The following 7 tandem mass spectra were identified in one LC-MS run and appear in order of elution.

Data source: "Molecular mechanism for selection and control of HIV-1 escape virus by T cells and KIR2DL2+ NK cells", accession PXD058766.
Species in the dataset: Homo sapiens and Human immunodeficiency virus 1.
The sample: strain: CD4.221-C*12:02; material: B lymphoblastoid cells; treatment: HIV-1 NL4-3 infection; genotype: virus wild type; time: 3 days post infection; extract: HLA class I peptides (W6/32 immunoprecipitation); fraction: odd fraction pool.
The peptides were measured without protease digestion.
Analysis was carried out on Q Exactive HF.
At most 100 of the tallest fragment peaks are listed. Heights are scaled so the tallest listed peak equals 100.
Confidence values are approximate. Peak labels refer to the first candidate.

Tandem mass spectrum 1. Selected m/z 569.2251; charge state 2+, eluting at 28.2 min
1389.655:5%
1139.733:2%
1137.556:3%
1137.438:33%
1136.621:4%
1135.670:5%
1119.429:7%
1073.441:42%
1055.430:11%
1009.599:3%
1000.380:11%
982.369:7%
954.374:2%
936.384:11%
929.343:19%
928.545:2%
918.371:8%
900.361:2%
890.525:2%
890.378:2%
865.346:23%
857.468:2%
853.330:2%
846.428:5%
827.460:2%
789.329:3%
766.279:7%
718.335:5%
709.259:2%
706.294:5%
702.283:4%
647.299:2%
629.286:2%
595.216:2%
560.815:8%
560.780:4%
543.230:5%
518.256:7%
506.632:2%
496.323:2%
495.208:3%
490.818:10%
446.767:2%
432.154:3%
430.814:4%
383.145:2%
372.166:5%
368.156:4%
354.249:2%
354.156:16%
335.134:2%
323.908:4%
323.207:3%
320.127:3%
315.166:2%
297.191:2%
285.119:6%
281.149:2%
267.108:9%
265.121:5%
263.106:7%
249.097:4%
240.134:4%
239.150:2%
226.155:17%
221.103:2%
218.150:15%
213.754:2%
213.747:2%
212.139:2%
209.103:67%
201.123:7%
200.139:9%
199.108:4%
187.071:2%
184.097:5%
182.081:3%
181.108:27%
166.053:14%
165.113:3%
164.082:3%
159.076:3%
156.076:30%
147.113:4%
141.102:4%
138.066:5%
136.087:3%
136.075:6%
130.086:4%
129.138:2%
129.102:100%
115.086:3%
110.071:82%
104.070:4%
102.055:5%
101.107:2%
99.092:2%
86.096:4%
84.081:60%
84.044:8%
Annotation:
156.076 → y1 +H
285.119 → y2 +E
432.154 → y3 +M(ox)
595.216 → y4 +Y
709.259 → y5 +N
766.279 → y6 +G
929.343 → y7 +Y
1000.380 → y8 +A
209.103 → b2 +HA
372.166 → b3 +Y
543.230 → b5 +GN
706.294 → b6 +Y
853.330 → b7 +M(ox)
982.369 → b8 +E
138.066 → y1-H2O
267.108 → y2-H2O
368.156 → y3-CH4SO
702.283 → y6-CH4SO
865.346 → y7-CH4SO
936.384 → y8-CH4SO
354.156 → b3-H2O
789.329 → b7-CH4SO
918.371 → b8-CH4SO
181.108 → a2
954.374 → a8
1137.438 → precursor
335.134 → internal-YGN
84.044 → immonium E-H2O
102.055 → immonium E
110.071 → immonium H
136.075 → immonium Y
Match: HAYGNYM(ox)EH
Estimated probability: 99%

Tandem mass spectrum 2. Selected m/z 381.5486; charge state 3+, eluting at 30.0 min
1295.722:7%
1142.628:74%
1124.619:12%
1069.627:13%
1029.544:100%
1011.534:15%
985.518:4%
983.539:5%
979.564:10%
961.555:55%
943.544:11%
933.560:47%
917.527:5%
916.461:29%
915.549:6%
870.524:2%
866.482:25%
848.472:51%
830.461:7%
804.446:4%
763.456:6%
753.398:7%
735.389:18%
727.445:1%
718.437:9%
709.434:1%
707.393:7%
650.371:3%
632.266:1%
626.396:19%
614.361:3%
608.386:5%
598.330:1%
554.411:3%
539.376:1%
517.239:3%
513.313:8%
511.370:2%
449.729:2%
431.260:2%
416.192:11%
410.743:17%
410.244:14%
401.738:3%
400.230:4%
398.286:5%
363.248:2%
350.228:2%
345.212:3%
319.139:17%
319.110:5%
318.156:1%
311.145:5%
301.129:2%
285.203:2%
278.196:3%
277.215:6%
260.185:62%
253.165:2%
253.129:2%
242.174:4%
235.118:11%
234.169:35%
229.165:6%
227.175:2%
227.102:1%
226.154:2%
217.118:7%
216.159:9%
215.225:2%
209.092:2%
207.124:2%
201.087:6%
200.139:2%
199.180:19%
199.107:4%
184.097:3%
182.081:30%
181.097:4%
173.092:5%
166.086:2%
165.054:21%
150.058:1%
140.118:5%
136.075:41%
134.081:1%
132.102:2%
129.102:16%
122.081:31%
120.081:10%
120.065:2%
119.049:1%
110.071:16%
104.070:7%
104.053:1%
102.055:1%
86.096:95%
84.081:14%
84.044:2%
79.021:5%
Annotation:
182.081 → y1 +Y
319.139 → y2 +H
416.192 → y3 +P
517.239 → y4 +T
632.266 → y5 +D
916.461 → y7 +RK
1029.544 → y8 +I
227.175 → b2 +LI
511.370 → b4 +RK
626.396 → b5 +D
727.445 → b6 +T
961.555 → b8 +PH
301.129 → y2-H2O
449.729 → y7-H2O^2+
1011.534 → y8-H2O
608.386 → b5-H2O
709.434 → b6-H2O
943.544 → b8-H2O
199.180 → a2
933.560 → a8
1142.628 → precursor
181.097 → internal-TP-H2O
199.107 → internal-TP
207.124 → internal-PH-CO
235.118 → internal-PH
285.203 → internal-RK
398.286 → internal-IRK
400.230 → internal-RKD
513.313 → internal-IRKD
84.081 → immonium K-NH3
86.096 → immonium L/I
110.071 → immonium H
136.075 → immonium Y
Match: LIRKDTPHY
Estimated probability: 99%

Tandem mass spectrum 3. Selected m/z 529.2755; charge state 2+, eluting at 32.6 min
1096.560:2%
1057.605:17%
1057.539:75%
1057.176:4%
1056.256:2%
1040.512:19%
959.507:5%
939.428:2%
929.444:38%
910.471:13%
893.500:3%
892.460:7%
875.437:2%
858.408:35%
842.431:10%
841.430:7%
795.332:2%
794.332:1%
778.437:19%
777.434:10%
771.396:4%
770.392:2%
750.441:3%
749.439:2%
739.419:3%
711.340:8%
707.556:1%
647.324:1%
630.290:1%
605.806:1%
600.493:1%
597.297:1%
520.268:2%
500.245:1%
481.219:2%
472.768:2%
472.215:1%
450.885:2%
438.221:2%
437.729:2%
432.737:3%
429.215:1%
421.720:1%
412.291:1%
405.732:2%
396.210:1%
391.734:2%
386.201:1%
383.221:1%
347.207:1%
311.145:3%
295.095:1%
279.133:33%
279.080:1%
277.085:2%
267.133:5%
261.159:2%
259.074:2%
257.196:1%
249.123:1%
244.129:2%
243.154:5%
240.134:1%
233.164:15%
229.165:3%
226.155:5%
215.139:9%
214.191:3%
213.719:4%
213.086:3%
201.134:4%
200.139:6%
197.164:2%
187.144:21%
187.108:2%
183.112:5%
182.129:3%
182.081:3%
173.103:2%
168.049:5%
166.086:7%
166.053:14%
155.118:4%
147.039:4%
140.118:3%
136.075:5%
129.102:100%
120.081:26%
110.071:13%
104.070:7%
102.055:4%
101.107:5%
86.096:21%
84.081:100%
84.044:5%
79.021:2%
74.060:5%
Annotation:
166.086 → y1 +F
267.133 → y2 +T
597.297 → y5 +RSS
711.340 → y6 +N
858.408 → y7 +F
929.444 → y8 +A
200.139 → b2 +KA
347.207 → b3 +F
396.210 → b7^2+
892.460 → b8 +T
249.123 → y2-H2O
182.129 → b2-H2O
183.112 → b2-NH3
875.437 → b8-NH3
437.729 → b8-H2O^2+
438.221 → b8-NH3^2+
101.107 → a1
520.268 → precursor-H2O^2+
1057.539 → precursor
74.060 → immonium T
84.081 → immonium K-NH3
120.081 → immonium F
Match: KAFNRSSTF
Estimated probability: 99%

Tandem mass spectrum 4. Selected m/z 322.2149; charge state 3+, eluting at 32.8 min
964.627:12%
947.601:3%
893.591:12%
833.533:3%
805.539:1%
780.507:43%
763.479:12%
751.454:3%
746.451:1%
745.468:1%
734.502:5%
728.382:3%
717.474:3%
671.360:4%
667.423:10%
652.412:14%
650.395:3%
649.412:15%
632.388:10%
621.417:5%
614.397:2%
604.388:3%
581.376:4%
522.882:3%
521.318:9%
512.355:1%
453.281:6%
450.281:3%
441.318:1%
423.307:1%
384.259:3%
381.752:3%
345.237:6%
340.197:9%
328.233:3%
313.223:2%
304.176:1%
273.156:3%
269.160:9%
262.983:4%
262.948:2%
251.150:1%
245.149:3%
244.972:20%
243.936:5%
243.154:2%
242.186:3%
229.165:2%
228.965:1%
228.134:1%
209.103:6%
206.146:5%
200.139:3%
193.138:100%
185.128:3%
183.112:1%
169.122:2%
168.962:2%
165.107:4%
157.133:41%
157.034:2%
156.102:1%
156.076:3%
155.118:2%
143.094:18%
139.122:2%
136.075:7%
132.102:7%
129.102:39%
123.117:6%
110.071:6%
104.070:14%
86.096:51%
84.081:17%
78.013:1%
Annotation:
132.102 → y1 +L
269.160 → y2 +H
340.197 → y3 +A
453.281 → y4 +I
581.376 → y5 +K
652.412 → y6 +A
780.507 → y7 +K
893.591 → y8 +I
185.128 → b2 +AI
313.223 → b3 +K
384.259 → b4 +A
512.355 → b5 +K
833.533 → b8 +IAH
251.150 → y2-H2O
763.479 → y7-NH3
157.133 → a2
805.539 → a8
964.627 → precursor
328.233 → internal-KAK
441.318 → internal-IKAK
450.281 → internal-KIAH
84.081 → immonium K-NH3
86.096 → immonium L/I
110.071 → immonium H
Match: AIKAKIAHL
Estimated probability: 99%

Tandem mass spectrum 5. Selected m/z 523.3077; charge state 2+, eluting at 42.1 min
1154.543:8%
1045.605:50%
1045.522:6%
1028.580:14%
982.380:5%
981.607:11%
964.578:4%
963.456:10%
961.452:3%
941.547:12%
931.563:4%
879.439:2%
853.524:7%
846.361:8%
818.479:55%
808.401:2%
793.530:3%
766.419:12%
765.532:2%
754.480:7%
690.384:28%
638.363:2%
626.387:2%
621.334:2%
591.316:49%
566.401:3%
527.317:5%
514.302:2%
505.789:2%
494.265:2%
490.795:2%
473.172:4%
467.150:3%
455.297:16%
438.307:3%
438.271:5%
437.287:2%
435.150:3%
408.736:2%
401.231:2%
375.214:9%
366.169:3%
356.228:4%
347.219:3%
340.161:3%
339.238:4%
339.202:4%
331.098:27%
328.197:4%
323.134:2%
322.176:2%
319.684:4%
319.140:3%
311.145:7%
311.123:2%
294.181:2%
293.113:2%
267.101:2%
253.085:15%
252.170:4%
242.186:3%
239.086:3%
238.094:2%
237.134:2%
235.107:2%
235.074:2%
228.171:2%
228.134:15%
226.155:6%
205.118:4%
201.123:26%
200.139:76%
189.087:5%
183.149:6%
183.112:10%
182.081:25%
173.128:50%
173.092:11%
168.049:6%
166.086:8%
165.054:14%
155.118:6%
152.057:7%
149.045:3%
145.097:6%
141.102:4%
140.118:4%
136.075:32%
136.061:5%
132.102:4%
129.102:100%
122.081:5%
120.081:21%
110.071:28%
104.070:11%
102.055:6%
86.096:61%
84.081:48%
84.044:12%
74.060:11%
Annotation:
253.085 → y2 +SM(ox)
366.169 → y3 +I
494.265 → y4 +K
591.316 → y5 +P
690.384 → y6 +V
818.479 → y7 +K
931.563 → y8 +I
228.134 → b2 +NI
356.228 → b3 +K
455.297 → b4 +V
793.530 → b7 +PKI
102.055 → y1-CH4SO
189.087 → y2-CH4SO
235.074 → y2-H2O
527.317 → y5-CH4SO
626.387 → y6-CH4SO
754.480 → y7-CH4SO
401.231 → y7-NH3^2+
339.202 → b3-NH3
437.287 → b4-H2O
438.271 → b4-NH3
200.139 → a2
765.532 → a7
514.302 → precursor-H2O^2+
1045.605 → precursor
339.238 → internal-PKI
438.307 → internal-IKVP
84.081 → immonium K-NH3
86.096 → immonium L/I
Match: NIKVPKISM(ox)
Estimated probability: 99%

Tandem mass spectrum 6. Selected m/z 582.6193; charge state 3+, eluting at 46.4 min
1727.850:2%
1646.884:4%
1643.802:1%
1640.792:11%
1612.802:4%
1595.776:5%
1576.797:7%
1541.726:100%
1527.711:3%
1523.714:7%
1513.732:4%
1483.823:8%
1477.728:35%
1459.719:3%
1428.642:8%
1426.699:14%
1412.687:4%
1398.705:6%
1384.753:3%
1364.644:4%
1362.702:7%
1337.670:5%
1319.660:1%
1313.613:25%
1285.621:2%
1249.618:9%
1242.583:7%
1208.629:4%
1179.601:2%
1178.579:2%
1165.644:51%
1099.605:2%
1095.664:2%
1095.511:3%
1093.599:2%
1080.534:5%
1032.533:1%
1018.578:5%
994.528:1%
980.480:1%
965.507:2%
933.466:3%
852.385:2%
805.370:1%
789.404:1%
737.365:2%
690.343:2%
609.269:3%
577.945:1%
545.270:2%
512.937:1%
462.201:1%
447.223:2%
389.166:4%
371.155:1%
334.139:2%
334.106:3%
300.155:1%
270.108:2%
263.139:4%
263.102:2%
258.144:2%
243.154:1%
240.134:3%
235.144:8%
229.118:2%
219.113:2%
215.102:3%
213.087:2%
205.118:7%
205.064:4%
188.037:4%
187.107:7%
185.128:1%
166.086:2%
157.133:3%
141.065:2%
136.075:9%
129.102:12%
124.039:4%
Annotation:
205.118 → y2 +VS
205.064 → b2 +GM(ox)
334.106 → b3 +E
462.201 → b4 +K
609.269 → b5 +F
737.365 → b6 +K
852.385 → b7 +D
980.480 → b8 +K
1095.511 → b9 +D
1242.583 → b10 +F
1313.613 → b11 +A
1426.699 → b12 +L
1541.726 → b13 +D
1640.792 → b14 +V
187.107 → y2-H2O
141.065 → b2-CH4SO
270.108 → b3-CH4SO
545.270 → b5-CH4SO
1178.579 → b10-CH4SO
1249.618 → b11-CH4SO
1362.702 → b12-CH4SO
1477.728 → b13-CH4SO
1523.714 → b13-H2O
1576.797 → b14-CH4SO
1285.621 → a11
1398.705 → a12
1513.732 → a13
1612.802 → a14
157.133 → internal-AL-CO
185.128 → internal-AL
215.102 → internal-DV
219.113 → internal-FA
229.118 → internal-LD
240.134 → internal-EK-H2O
258.144 → internal-EK
263.102 → internal-DF
300.155 → internal-ALD
334.139 → internal-DFA
447.223 → internal-DFAL
Match: GM(ox)EKFKDKDFALDVS
Estimated probability: 99%

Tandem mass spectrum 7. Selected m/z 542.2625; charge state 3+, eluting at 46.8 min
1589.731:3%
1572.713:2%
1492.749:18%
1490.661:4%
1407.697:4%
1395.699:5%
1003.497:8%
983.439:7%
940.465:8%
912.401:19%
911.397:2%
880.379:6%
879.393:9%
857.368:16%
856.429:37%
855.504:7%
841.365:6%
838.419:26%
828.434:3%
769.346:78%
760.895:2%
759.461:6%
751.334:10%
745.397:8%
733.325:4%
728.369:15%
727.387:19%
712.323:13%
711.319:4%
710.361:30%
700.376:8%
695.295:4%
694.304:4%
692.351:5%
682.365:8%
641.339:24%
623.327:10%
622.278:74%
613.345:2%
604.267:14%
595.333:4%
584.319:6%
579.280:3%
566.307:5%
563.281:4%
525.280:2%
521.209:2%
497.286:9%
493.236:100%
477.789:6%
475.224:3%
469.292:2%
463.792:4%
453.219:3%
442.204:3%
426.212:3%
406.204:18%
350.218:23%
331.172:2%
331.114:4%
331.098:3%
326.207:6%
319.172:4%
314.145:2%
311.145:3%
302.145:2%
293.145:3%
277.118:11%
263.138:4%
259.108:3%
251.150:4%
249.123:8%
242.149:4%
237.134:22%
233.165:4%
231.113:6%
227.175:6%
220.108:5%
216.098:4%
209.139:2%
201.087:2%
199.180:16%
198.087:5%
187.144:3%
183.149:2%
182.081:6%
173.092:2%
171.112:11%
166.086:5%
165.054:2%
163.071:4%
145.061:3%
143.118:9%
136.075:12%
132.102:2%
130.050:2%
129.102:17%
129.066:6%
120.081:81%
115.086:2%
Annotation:
163.071 → y2 +SG
319.172 → y3 +R
406.204 → y4 +S
493.236 → y5 +S
622.278 → y6 +E
769.346 → y7 +F
237.134 → b2 +VH
350.218 → b3 +L
497.286 → b4 +F
584.319 → b5 +S
641.339 → b6 +G
728.369 → b7 +S
856.429 → b8 +Q
1003.497 → b9 +F
145.061 → y2-H2O
302.145 → y3-NH3
475.224 → y5-H2O
604.267 → y6-H2O
751.334 → y7-H2O
879.393 → y8-H2O
880.379 → y8-NH3
566.307 → b5-H2O
623.327 → b6-H2O
710.361 → b7-H2O
838.419 → b8-H2O
209.139 → a2
469.292 → a4
613.345 → a6
700.376 → a7
828.434 → a8
198.087 → internal-SQ-H2O
216.098 → internal-SQ
249.123 → internal-FE-CO
251.150 → internal-HL
259.108 → internal-FE-H2O
277.118 → internal-FE
331.172 → internal-SSR
120.081 → immonium F
Match: VHLFSGSQFESSRSG
Estimated probability: 99%